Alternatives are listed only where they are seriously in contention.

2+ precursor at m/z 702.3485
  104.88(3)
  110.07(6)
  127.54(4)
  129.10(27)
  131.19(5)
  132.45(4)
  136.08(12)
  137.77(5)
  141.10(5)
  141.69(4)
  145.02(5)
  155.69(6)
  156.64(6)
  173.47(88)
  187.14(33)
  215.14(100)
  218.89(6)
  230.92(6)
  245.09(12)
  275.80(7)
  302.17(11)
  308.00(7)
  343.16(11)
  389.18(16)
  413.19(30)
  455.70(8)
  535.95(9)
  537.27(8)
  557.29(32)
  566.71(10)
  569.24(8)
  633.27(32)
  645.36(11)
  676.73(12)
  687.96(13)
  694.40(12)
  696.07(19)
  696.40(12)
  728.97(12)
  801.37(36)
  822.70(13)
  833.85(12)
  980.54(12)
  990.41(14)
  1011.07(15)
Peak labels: 136.08 -> immonium Y; 187.14 -> a2; 215.14 -> b2; 302.17 -> y3; 343.16 -> internal PASS; 389.18 -> internal PYQ; 413.19 -> internal PM(ox)PA; 557.29 -> y6; 633.27 -> internal PYQPM(ox); 801.37 -> y8
ID: TIPYQPM(ox)PASSPV
Reliability: 90%
Lower-ranked matches: nothing close
Calculated mass: 1402.6803 Da
Precursor error: +1.6 ppm
Matched intensity: 44%
Bonds covered: 4 of 12
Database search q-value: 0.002
Source protein: Poly(rC)-binding protein 1 (PCBP1, Q15365)
Protein's organism: Homo sapiens
Observed mass: 1402.682 Da

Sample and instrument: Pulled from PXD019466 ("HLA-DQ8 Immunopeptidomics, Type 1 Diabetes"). Sample organism: Homo sapiens. A protease was not used on the sample before the peptides were measured. What were the spectra measured on? Orbitrap Fusion.